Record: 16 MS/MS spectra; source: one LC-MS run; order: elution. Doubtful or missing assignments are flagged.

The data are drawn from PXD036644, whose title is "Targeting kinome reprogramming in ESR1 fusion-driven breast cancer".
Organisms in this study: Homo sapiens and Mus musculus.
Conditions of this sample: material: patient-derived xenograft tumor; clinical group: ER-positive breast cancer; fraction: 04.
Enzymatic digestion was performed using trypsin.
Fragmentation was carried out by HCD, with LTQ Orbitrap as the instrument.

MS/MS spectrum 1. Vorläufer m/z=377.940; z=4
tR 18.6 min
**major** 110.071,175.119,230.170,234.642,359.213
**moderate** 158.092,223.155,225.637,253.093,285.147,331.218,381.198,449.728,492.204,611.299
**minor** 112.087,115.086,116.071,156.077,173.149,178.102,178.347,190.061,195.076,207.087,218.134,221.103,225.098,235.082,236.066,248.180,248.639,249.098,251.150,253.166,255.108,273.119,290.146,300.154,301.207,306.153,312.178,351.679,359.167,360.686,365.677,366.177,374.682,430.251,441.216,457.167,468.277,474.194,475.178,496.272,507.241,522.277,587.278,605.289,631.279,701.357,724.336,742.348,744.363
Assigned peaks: 175.119 y1+ +R, 290.146 y2+ +D, 492.204 y4+ +N(deam)S, 381.198 y6++ +LR, 449.728 y7++ +H, 300.154 y7+++, 507.241 y8++ +D, 359.213 b1+ +(tmt)-E, 496.272 b2+ +H, 248.639 b2++, 611.299 b3+ +D, 306.153 b3++, 374.682 b4++ +H, 158.092 y1-NH3+, 273.119 y2-NH3+, 359.167 y3-H2O+, 474.194 y4-H2O+, 475.178 y4-NH3+, 631.279 y5-NH3+, 744.363 y6-NH3+, 441.216 y7-NH3++, 365.677 b4-H2O++, 331.218 a1+, 468.277 a2+, 223.155 int. HL-CO, 225.098 int. HD-CO, 251.150 int. HL, 253.093 int. HD, 366.177 int. DHL, 522.277 int. DHLR, 110.071 imm. H, 112.087 imm. R-NH3, 230.170 intact tag
Call: (tmt)-EHDHLRN(deam)SDR (98%)
Explained intensity: 72% | Bond coverage: 7 of 9

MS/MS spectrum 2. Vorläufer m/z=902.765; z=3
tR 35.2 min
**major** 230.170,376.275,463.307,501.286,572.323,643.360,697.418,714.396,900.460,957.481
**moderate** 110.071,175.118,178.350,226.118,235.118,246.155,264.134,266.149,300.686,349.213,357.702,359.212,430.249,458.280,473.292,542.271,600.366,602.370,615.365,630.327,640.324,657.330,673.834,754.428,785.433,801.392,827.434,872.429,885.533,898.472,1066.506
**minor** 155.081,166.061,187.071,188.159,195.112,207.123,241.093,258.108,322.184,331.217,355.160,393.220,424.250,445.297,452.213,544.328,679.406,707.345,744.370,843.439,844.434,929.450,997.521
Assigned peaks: 376.275 y1+ +K(tmt), 463.307 y2+ +S, 600.366 y3+ +H, 300.686 y3++, 697.418 y4+ +P, 349.213 y4++, 997.521 y7+ +GQD, 359.212 b1+ +(tmt)-E, 430.249 b2+ +A, 501.286 b3+ +A, 572.323 b4+ +A, 643.360 b5+ +A, 714.396 b6+ +A, 785.433 b7+ +A, 900.460 b8+ +D, 957.481 b9+ +G, 445.297 y2-H2O+, 679.406 y4-H2O+, 331.217 a1+, 473.292 a3+, 544.328 a4+, 615.365 a5+, 155.081 int. GP, 187.071 int. AD, 195.112 int. PP, 207.123 int. PH-CO, 235.118 int. PH, 258.108 int. AAD, 266.149 int. PPA, 355.160 int. PAAD, 452.213 int. PPAAD, 110.071 imm. H, 230.170 intact tag
Call: (tmt)-EAAAAAADGPPAADGEDGQDPHSK(tmt) (90%)
Explained intensity: 70% | Bond coverage: 14 of 23 | Protein match: Thioredoxin domain-containing protein 5 (TXNDC5, Q8NBS9) | Species: Homo sapiens

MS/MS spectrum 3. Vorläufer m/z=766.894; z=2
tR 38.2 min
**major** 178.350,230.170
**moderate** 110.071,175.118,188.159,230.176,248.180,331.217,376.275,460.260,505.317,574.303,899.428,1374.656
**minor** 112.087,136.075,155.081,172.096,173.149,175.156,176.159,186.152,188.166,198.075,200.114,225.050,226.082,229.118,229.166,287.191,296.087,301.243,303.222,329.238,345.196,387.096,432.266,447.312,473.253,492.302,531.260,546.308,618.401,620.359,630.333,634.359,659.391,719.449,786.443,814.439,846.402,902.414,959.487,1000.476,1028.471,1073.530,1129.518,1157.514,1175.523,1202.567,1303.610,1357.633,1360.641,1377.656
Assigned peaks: 376.275 y1+ +K(tmt), 505.317 y2+ +E, 634.359 y3+ +E, 846.402 y5+ +D(-h2o)D, 959.487 y6+ +L, 1073.530 y7+ +N, 1202.567 y8+ +E, 331.217 b1+ +(tmt)-T, 460.260 b2+ +E, 574.303 b3+ +N, 899.428 b6+ +LD(-h2o)D, 1028.471 b7+ +E, 1157.514 b8+ +E, 303.222 a1+, 432.266 a2+, 546.308 a3+, 1000.476 a7+, 1129.518 a8+, 230.170 intact tag
Call: (tmt)-TENLD(-h2o)DEEK(tmt) (45%); else (tmt)-TENLDD(-h2o)EEK(tmt) (45%)
Protein match: Plastin-2 (Lcp1, Q61233) | Species: Mus musculus

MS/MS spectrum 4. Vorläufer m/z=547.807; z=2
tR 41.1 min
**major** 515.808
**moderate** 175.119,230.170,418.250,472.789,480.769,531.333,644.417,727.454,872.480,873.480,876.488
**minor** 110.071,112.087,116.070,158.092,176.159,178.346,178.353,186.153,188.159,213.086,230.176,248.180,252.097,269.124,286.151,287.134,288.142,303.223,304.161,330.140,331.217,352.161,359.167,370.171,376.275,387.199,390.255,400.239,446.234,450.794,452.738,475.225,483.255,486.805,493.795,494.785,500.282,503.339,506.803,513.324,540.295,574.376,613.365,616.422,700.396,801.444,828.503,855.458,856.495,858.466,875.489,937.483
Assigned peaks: 175.119 y1+ +R, 304.161 y2+ +E, 331.217 b1+ +(tmt)-T, 418.250 b2+ +S, 531.333 b3+ +L, 644.417 b4+ +L, 158.092 y1-NH3+, 286.151 y2-H2O+, 287.134 y2-NH3+, 387.199 y3-CH4SO+, 500.282 y4-CH4SO+, 613.365 y5-CH4SO+, 700.396 y6-CH4SO+, 400.239 b2-H2O+, 513.324 b3-H2O+, 727.454 b5-CH4SO+, 856.495 b6-CH4SO+, 303.223 a1+, 390.255 a2+, 503.339 a3+, 616.422 a4+, 515.808 p-CH4SO++, 112.087 imm. R-NH3, 230.170 intact tag
Call: (tmt)-TSLLM(ox)ER (99%)
Explained intensity: 62% | Bond coverage: 6 of 6

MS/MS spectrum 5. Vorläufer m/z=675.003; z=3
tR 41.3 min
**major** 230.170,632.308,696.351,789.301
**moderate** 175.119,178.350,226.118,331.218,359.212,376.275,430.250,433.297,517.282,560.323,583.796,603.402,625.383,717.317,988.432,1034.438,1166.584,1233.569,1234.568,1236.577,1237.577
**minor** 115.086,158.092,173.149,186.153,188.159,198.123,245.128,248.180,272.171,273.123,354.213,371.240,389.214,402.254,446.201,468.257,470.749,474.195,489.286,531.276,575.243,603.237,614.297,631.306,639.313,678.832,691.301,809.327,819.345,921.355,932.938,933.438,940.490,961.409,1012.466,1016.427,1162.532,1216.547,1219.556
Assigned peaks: 376.275 y1+ +K(tmt), 603.402 y4+ +GGL, 940.490 y7+ +E(na)AD, 470.749 y7++, 1166.584 y9+ +PE, 583.796 y9++, 696.351 y11++ +PQ, 359.212 b1+ +(tmt)-E, 430.250 b2+ +A, 517.282 b3+ +S, 632.308 b4+ +D, 639.313 y10-NH3++, 614.297 b4-H2O+, 331.218 a1+, 402.254 a2+, 489.286 a3+, 198.123 int. PQ-CO, 226.118 int. PQ, 603.237 int. PQPEE(na), 230.170 intact tag
Call: (tmt)-EASDPQPEEADGGLK(tmt) and a sodium ion in place of a proton (+21.982 Da), position not fixed by the fragments (90%)
Protein match: F-actin-capping protein subunit alpha-1 (CAPZA1, P52907) | Species: Homo sapiens

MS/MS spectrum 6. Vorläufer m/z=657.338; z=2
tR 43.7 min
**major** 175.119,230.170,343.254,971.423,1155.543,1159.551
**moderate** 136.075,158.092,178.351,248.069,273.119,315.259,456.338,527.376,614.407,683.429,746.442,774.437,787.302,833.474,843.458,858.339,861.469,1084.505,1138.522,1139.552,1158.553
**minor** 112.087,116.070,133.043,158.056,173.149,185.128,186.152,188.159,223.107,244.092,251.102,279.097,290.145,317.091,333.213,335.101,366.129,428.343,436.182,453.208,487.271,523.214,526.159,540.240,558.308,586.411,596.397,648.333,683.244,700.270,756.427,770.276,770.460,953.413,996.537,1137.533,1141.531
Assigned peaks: 175.119 y1+ +R, 290.145 y2+ +D, 453.208 y3+ +Y, 540.240 y4+ +S, 700.270 y5+ +C(cam), 787.302 y6+ +S, 858.339 y7+ +A, 971.423 y8+ +L, 343.254 b1+ +(tmt)-I, 456.338 b2+ +L, 527.376 b3+ +A, 614.407 b4+ +S, 774.437 b5+ +C(cam), 861.469 b6+ +S, 1139.552 b8+ +YD, 158.092 y1-NH3+, 273.119 y2-NH3+, 436.182 y3-NH3+, 523.214 y4-NH3+, 683.244 y5-NH3+, 770.276 y6-NH3+, 953.413 y8-H2O+, 596.397 b4-H2O+, 756.427 b5-H2O+, 843.458 b6-H2O+, 315.259 a1+, 428.343 a2+, 586.411 a4+, 746.442 a5+, 833.474 a6+, 648.333 p-H2O++, 185.128 int. LA, 223.107 int. SY-CO, 248.069 int. SC(cam), 251.102 int. SY, 279.097 int. YD, 317.091 int. SC(cam)S-H2O, 335.101 int. SC(cam)S, 366.129 int. SYD, 526.159 int. C(cam)SYD, 112.087 imm. R-NH3, 133.043 imm. C(cam), 136.075 imm. Y, 230.170 intact tag
Call: (tmt)-ILASC(cam)SYDR (99%)
Explained intensity: 77% | Bond coverage: 8 of 8

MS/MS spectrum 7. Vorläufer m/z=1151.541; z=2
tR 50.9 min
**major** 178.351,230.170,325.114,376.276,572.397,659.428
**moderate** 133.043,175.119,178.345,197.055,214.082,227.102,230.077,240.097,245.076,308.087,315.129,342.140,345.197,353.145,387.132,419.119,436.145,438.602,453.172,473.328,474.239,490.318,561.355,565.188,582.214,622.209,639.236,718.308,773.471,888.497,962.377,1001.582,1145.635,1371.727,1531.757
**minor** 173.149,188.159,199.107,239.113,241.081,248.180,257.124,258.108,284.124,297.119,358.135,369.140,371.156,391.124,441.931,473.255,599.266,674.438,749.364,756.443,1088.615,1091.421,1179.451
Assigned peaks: 376.276 y1+ +K(tmt), 490.318 y2+ +N, 561.355 y3+ +A, 674.438 y4+ +L, 345.197 b1+ +(tmt)-D, 474.239 b2+ +E, 718.308 b4+ +ED, 962.377 b6+ +ED, 1091.421 b7+ +E, 230.170 intact tag
Call: (tmt)-DEEDEDESYQSALANK(tmt) isolated at M+1 (99%)
Explained intensity: 27% | Bond coverage: 9 of 15 | Protein match: Phosphatase and actin regulator 4 (PHACTR4, Q8IZ21) | Species: Homo sapiens

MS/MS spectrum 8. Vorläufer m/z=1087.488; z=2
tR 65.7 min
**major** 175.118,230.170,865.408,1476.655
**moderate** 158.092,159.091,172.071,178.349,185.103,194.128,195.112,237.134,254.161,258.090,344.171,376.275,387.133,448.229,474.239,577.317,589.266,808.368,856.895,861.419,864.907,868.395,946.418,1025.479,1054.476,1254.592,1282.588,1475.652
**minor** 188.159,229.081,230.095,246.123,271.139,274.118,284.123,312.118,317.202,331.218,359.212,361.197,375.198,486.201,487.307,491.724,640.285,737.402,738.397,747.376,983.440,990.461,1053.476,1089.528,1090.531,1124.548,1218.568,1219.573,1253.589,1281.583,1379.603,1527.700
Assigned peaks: 376.275 y1+ +K(tmt), 738.397 y4+ +SGW(diox), 359.212 b1+ +(tmt)-E, 474.239 b2+ +D, 589.266 b3+ +D, 946.418 b6+ +IED, 577.317 y2-NH3+, 331.218 a1+, 159.091 imm. W, 230.170 intact tag
Call: (tmt)-EDDIEDTMEESGW(diox)K(tmt) (40%); else something else (60%)

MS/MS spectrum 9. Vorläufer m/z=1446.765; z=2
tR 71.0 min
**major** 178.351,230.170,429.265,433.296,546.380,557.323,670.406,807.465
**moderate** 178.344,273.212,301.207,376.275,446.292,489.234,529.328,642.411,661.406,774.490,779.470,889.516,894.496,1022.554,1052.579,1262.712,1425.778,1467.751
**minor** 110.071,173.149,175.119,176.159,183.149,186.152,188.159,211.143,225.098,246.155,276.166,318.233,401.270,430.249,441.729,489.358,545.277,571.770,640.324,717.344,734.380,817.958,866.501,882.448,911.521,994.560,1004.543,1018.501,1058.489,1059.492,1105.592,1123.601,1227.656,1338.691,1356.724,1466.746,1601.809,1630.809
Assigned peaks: 376.275 y1+ +K(tmt), 433.296 y2+ +G, 546.380 y3+ +L, 661.406 y4+ +D, 774.490 y5+ +L, 889.516 y6+ +D, 1052.579 y7+ +Y, 1262.712 y9+ +PL, 1425.778 y10+ +Y, 301.207 b1+ +(tmt)-A, 429.265 b2+ +Q, 557.323 b3+ +Q, 670.406 b4+ +I, 807.465 b5+ +H, 894.496 b6+ +S, 1022.554 b7+ +Q, 1123.601 b8+ +T, 1338.691 b10+ +SQ, 1466.746 b11+ +Q, 1004.543 b7-H2O+, 1105.592 b8-H2O+, 273.212 a1+, 401.270 a2+, 529.328 a3+, 642.411 a4+, 779.470 a5+, 866.501 a6+, 994.560 a7+, 183.149 int. PL-CO, 211.143 int. PL, 225.098 int. HS, 489.234 int. PLYD, 717.344 int. PLYDLD, 110.071 imm. H, 230.170 intact tag, 1467.751 b11+ M+1
Call: (tmt)-AQQIHSQTSQQYPLYDLDLGK(tmt) isolated at M+1 (85%); else (tmt)-AQQIHSQTSQQ(deam)YPLYDLDLGK(tmt) (15%)
Explained intensity: 78% | Bond coverage: 18 of 20 | Protein match: Desmoplakin (DSP, P15924) | Species: Homo sapiens

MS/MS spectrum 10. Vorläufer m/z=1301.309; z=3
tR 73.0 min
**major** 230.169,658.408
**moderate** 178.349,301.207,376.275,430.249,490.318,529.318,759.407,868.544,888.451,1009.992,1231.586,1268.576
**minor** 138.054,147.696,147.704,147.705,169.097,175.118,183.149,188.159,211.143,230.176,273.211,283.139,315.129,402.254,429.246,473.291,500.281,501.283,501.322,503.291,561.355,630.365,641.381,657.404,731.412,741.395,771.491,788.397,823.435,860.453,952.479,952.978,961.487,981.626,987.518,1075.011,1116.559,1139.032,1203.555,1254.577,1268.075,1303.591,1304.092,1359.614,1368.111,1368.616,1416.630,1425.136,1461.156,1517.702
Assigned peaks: 376.275 y1+ +K(tmt), 490.318 y2+ +N, 561.355 y3+ +A, 658.408 y4+ +P, 771.491 y5+ +I, 868.544 y6+ +P, 981.626 y7+ +L, 301.207 b1+ +(tmt)-A, 430.249 b2+ +E, 529.318 b3+ +V, 630.365 b4+ +T, 759.407 b5+ +E, 888.451 b6+ +E, 987.518 b7+ +V, 1116.559 b8+ +E, 1231.586 b9+ +D, 823.435 b11++ +GK(tmt), 952.479 b13++ +EE, 1009.992 b14++ +D, 1139.032 b16++ +EE, 1203.555 b17++ +E, 1268.075 b18++ +E, 1303.591 b19++ +A, 1368.111 b20++ +E, 1461.156 b22++ +N(deam)A, 1517.702 b23++ +L, 473.291 y2-NH3+, 641.381 y4-NH3+, 741.395 b5-H2O+, 1359.614 b20-NH3++, 1416.630 b21-H2O++, 273.211 a1+, 402.254 a2+, 501.322 a3+, 731.412 a5+, 860.453 a6+, 169.097 int. PA, 183.149 int. LP-CO, 211.143 int. LP, 283.139 int. PAN, 230.169 intact tag, 952.978 b13++ M+1, 1268.576 b18++ M+1, 1304.092 b19++ M+1, 1368.616 b20++ M+1
Call: (tmt)-AEVTEEVEDGK(tmt)EEDEEEEAEN(deam)ALPIPANK(tmt) (50%); else (tmt)-AEVTEEVEDGK(tmt)EEDEEEEAENALPIPANK(tmt) isolated at M+1 (40%)
Protein match: STE20-like serine/threonine-protein kinase (Slk, O54988) | Species: Mus musculus

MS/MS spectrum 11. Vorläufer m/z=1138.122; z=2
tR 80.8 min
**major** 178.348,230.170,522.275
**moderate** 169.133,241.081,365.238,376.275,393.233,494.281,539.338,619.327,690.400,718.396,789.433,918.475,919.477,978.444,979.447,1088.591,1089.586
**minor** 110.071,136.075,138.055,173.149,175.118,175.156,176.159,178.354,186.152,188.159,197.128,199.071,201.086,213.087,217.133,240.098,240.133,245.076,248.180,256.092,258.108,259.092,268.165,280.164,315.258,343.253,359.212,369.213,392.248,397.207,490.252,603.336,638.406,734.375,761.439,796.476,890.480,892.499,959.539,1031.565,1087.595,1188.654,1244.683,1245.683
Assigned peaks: 376.275 y1+ +K(tmt), 539.338 y2+ +Y, 638.406 y3+ +V, 796.476 y5+ +GT, 959.539 y6+ +Y, 1087.595 y8+ +GA, 393.233 b1+ +(tmt)-Y, 522.275 b2+ +E, 619.327 b3+ +P, 718.396 b4+ +V, 789.433 b5+ +A, 918.475 b6+ +E, 1031.565 b7+ +I, 1088.591 b8+ +G, 365.238 a1+, 494.281 a2+, 690.400 a4+, 761.439 a5+, 890.480 a6+, 169.133 int. PV-CO, 197.128 int. PV, 201.086 int. AE, 268.165 int. PVA, 397.207 int. EPVA, 136.075 imm. Y, 230.170 intact tag, 919.477 b6+ M+1, 1089.586 b8+ M+1
Call: (tmt)-YEPVAEIGVGAYGTVYK(tmt) isolated at M+1 (99%)
Explained intensity: 67% | Bond coverage: 14 of 16

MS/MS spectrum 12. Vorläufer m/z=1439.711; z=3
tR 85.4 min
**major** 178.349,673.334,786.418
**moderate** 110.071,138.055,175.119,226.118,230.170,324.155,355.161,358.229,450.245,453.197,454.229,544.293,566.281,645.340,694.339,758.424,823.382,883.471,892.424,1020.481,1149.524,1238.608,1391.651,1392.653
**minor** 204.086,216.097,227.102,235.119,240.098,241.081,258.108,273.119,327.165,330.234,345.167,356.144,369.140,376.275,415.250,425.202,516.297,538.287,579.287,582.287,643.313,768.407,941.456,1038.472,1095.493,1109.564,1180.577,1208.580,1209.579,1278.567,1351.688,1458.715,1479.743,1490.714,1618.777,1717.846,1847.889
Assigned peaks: 175.119 y1+ +R, 450.245 y4+ +AGF, 579.287 y5+ +E, 892.424 y8+ +GQQ, 1020.481 y9+ +Q, 1149.524 y10+ +E, 1278.567 y11+ +E, 1391.651 y12+ +L, 1490.714 y13+ +V, 1618.777 y14+ +Q, 1717.846 y15+ +V, 358.229 b1+ +(tmt)-Q, 415.250 b2+ +G, 544.293 b3+ +E, 673.334 b4+ +E, 786.418 b5+ +L, 883.471 b6+ +P, 1109.564 b8+ +PE, 1238.608 b9+ +E, 1351.688 b10+ +L, 1479.743 b11+ +Q, 345.167 y6-H2O++, 768.407 b5-H2O+, 330.234 a1+, 516.297 a3+, 645.340 a4+, 758.424 a5+, 216.097 int. SQ, 226.118 int. PQ, 227.102 int. PE, 235.119 int. HP, 240.098 int. QE-H2O, 258.108 int. QE, 273.119 int. SQG, 324.155 int. PPE, 355.161 int. PQE, 356.144 int. PEE, 453.197 int. PPEE, 454.229 int. PQEV, 566.281 int. PPEEL, 582.287 int. PQEVQ, 694.339 int. PPEELQ, 110.071 imm. H, 230.170 intact tag, 1392.653 y12+ M+1
Call: (tmt)-QGEELPPEELQESQGLLHPQEVQVLEEQGQQEAGFR isolated at M+2 (65%); else (tmt)-QGEELPPEELQESQ(deam)GLLHPQEVQVLEEQGQQEAGFR isolated at M+1 (20%); else (tmt)-QGEELPPEELQESQGLLHPQ(deam)EVQVLEEQGQQEAGFR isolated at M+1 (5%)
Protein match: Rho guanine nucleotide exchange factor 5 (ARHGEF5, Q12774) | Species: Homo sapiens

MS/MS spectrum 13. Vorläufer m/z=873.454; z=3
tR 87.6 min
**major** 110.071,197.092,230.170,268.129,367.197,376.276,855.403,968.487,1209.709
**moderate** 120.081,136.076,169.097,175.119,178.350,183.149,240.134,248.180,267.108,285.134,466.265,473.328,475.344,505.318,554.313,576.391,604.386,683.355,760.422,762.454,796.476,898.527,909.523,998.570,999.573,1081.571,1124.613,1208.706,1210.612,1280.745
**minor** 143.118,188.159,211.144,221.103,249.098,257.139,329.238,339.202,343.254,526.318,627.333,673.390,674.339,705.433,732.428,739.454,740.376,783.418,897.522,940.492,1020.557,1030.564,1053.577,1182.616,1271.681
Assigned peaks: 376.276 y1+ +K(tmt), 505.318 y2+ +E, 604.386 y3+ +V, 705.433 y4+ +T, 762.454 y5+ +G, 909.523 y6+ +F, 1124.613 y8+ +SQ, 1271.681 y9+ +F, 554.313 b4+, 683.355 b5+ +E, 740.376 b6+ +G, 855.403 b7+ +D, 968.487 b8+ +L, 1081.571 b9+ +I, 1210.612 b10+ +E, 674.339 b11++ +H, 1020.557 y7-NH3+, 627.333 y9-H2O++, 526.318 a4+, 940.492 a8+, 1053.577 a9+, 1182.616 a10+, 169.097 int. D(-h2o)V-CO, 197.092 int. D(-h2o)V, 249.098 int. EH-H2O, 257.139 int. HF-CO, 267.108 int. EH, 268.129 int. D(-h2o)VA, 285.134 int. HF, 110.071 imm. H, 120.081 imm. F, 230.170 intact tag
Call: (tmt)-GD(-h2o)VAEGDLIEHFSQFGTVEK(tmt) (85%); else something else (15%)
Explained intensity: 67% | Bond coverage: 15 of 19 | Protein match: Heterogeneous nuclear ribonucleoprotein A0 (HNRNPA0, Q13151) | Species: Homo sapiens

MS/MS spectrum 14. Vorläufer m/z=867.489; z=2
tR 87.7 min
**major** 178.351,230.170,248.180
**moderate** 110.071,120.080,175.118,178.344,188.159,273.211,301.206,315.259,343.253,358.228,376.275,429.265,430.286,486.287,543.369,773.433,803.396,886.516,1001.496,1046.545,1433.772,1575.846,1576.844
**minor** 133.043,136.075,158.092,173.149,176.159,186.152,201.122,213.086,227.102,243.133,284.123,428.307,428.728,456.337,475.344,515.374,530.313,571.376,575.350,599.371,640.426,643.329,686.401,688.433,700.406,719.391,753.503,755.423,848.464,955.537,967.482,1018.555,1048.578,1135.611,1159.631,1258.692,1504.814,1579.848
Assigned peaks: 175.118 y1+ +R, 575.350 y5+, 688.433 y6+ +L, 848.464 y7+ +C(cam), 1048.578 y9+ +SL, 1135.611 y10+ +S, 1433.772 y14+, 301.206 b1+ +(tmt)-A, 358.228 b2+ +G, 429.265 b3+ +A, 486.287 b4+ +G, 599.371 b5+ +L, 686.401 b6+ +S, 773.433 b7+ +S, 886.516 b8+ +L, 1046.545 b9+ +C(cam), 1159.631 b10+ +L, 1258.692 b11+ +V, 158.092 y1-NH3+, 755.423 b7-H2O+, 273.211 a1+, 571.376 a5+, 1018.555 a9+, 133.043 imm. C(cam), 230.170 intact tag
Call: (tmt)-AGAGLSSLC(cam)LVLSTR (99%)
Explained intensity: 39% | Bond coverage: 12 of 14

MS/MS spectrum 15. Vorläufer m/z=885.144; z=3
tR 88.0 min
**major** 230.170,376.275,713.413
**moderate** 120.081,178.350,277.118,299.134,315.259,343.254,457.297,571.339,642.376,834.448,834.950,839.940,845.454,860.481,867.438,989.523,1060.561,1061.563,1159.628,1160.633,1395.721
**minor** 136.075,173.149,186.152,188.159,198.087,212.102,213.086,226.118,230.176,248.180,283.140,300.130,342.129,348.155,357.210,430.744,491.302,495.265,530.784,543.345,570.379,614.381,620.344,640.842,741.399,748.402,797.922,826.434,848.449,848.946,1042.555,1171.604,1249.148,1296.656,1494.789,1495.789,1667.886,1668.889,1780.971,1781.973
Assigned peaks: none made
Call: unidentified

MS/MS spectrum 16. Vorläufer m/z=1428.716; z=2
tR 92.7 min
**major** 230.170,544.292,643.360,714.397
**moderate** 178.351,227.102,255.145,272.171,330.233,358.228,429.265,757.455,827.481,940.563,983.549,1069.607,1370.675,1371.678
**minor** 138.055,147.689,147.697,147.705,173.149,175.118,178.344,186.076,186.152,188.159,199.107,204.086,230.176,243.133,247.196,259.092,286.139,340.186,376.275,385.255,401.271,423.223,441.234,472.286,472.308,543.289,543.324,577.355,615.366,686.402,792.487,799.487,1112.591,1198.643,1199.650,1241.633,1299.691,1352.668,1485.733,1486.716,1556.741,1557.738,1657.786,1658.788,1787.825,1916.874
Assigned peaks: 175.118 y1+ +R, 272.171 y2+ +P, 385.255 y3+ +L, 472.286 y4+ +S, 543.324 y5+ +A, 757.455 y7+ +LT, 983.549 y9+ +PE, 1112.591 y10+ +E, 1241.633 y11+ +E, 1370.675 y12+ +E, 1556.741 y14+ +AD, 1657.786 y15+ +T, 358.228 b1+ +(tmt)-Q, 429.265 b2+ +A, 544.292 b3+ +D, 643.360 b4+ +V, 714.397 b5+ +A, 827.481 b6+ +L, 940.563 b7+ +L, 1069.607 b8+ +E, 1198.643 b9+ +E, 1299.691 b10+ +T, 255.145 y2-NH3+, 1352.668 y12-H2O+, 330.233 a1+, 401.271 a2+, 615.366 a4+, 686.402 a5+, 799.487 a6+, 199.107 int. EP-CO, 227.102 int. EP, 243.133 int. LE, 259.092 int. EE, 286.139 int. ADV, 340.186 int. PEL, 441.234 int. PELT, 230.170 intact tag, 1199.650 b9+ M+1, 1371.678 y12+ M+1, 1557.738 y14+ M+1, 1658.788 y15+ M+1
Call: (tmt)-QADVALLEETADEEEPELTASLPR isolated at M+1 (99%)
Explained intensity: 85% | Bond coverage: 20 of 23